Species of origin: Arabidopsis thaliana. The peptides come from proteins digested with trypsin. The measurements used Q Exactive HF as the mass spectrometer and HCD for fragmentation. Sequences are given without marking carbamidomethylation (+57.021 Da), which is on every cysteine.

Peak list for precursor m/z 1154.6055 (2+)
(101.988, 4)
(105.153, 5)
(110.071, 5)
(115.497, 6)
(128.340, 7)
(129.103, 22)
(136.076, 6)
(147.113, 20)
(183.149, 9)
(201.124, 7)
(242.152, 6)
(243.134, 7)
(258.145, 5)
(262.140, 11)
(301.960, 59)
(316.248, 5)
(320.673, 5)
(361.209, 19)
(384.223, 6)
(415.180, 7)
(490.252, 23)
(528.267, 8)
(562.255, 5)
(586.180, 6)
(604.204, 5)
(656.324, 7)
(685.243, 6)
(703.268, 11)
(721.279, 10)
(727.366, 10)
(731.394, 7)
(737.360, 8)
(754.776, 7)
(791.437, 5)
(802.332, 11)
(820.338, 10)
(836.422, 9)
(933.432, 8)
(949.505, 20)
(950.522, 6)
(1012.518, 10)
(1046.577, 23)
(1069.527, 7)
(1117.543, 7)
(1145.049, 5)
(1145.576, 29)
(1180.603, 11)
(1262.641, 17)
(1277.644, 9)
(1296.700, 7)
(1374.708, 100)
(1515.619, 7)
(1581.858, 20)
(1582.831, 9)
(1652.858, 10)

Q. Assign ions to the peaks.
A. y1 at 147.113; y2 at 262.140; y3 at 361.209; y4 at 490.252; y6 at 731.394; y9 at 1046.577; y11 at 1296.700; y14 at 1581.858; y14++ at 791.437; b4 at 415.180; b5 at 528.267; b6 at 656.324; b7 at 727.366; b12 at 1262.641; y1-H2O at 129.103; a3 at 258.145; int AGL at 242.152; imm(H) at 110.071

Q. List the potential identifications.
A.
1. VADELQAGLDHITTLQLEVDK, high, 99%

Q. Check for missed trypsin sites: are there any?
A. Count: 0.

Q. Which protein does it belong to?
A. Protein NETWORKED 2D (NET2D, F4IJK1), residues 862 to 882; number of other genes with the same peptide: 3.

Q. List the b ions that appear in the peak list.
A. b4, b5, b6, b7 and b12.

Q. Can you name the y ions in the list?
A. y1, y2, y3, y4, y6, y9, y11 and y14.